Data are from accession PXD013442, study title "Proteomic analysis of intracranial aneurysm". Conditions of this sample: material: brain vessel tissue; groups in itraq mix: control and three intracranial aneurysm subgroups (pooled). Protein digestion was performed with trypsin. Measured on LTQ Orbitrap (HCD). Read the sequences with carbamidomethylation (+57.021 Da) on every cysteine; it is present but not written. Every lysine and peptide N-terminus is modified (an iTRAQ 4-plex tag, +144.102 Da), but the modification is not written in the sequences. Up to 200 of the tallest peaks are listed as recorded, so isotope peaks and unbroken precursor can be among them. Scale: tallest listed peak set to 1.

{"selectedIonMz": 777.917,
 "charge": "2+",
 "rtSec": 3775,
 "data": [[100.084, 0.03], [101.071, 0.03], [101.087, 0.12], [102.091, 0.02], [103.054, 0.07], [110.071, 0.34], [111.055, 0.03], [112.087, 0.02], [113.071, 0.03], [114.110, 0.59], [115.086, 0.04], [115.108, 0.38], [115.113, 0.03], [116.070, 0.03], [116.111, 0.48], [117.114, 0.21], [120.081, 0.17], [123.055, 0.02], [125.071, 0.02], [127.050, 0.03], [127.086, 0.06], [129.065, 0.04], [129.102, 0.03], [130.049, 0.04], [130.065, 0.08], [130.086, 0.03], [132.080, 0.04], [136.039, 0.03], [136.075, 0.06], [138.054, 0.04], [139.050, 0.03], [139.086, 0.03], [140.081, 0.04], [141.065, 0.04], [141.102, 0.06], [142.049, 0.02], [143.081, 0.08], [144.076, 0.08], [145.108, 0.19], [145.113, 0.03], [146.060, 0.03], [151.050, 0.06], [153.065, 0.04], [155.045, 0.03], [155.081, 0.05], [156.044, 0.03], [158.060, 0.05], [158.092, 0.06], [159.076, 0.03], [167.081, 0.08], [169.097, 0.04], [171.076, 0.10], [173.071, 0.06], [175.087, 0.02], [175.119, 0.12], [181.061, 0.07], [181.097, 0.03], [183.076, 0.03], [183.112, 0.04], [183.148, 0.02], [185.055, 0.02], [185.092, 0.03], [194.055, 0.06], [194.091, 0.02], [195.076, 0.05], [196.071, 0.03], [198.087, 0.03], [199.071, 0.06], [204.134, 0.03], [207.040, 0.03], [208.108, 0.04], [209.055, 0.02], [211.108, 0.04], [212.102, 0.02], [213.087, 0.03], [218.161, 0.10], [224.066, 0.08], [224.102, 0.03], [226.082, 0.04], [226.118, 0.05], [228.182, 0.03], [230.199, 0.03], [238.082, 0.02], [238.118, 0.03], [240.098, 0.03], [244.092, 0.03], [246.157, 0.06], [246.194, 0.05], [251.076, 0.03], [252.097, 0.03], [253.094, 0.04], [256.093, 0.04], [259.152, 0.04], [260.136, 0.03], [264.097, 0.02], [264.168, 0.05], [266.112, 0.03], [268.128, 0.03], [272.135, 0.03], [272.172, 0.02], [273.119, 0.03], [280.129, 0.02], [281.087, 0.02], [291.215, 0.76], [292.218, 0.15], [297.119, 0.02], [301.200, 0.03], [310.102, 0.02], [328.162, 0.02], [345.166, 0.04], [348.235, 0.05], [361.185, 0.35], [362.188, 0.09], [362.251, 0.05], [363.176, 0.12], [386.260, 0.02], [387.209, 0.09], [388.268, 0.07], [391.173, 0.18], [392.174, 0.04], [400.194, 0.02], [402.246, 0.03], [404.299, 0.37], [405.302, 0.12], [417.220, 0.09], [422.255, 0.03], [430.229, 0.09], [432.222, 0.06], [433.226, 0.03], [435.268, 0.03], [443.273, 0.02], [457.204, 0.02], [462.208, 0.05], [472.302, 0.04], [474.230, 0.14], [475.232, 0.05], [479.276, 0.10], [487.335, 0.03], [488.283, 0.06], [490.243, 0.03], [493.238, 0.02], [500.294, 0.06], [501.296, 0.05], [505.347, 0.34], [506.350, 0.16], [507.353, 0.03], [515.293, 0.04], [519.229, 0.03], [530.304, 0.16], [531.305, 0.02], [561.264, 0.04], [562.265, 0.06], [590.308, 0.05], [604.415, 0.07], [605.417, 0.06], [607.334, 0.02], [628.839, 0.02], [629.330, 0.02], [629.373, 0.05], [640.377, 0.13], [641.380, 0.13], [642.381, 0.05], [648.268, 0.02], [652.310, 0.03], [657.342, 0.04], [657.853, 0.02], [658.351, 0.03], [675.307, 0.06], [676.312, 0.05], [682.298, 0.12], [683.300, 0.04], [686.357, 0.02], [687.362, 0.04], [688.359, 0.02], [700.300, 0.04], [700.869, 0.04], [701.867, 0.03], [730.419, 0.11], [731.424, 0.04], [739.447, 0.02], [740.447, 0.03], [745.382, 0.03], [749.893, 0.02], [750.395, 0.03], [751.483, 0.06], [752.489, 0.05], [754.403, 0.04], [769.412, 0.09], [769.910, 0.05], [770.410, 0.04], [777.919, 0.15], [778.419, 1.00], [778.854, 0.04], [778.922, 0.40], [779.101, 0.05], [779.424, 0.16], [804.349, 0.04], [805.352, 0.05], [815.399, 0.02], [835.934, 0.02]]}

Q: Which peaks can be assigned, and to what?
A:
291.215	y1 +K
404.299	y2 +I
505.347	y3 +T
604.415	y4 +V
751.483	y5 +F
246.157	b1 +T
361.185	b2 +N(+0.98)
432.222	b3 +A
561.264	b4 +E
675.307	b5 +N
804.349	b6 +E
487.335	y3-H2O
218.161	a1
777.919	precursor++
120.081	immonium F
145.108	cleaved tag
114.110	tag reporter
115.108	tag reporter
115.113	tag reporter
116.111	tag reporter
117.114	tag reporter
292.218	y1 13C
362.188	b2 13C
405.302	y2 13C
433.226	b3 13C
506.350	y3 13C
507.353	y3 13C2
676.312	b5 13C
752.489	y5 13C

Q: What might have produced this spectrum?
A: TN(+0.98)AENEFVTIK
Confidence in the match: 99%

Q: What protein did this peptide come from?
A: Keratin, type II cytoskeletal 1 (KRT1, P04264), residues 278 to 288.

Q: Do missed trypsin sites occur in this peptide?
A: No.

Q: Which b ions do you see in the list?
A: b1, b2, b3, b4, b5 and b6.

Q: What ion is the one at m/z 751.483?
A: The identity of the m/z 751.483 peak is y5: the last 5 residues (FVTIK), charge 1+.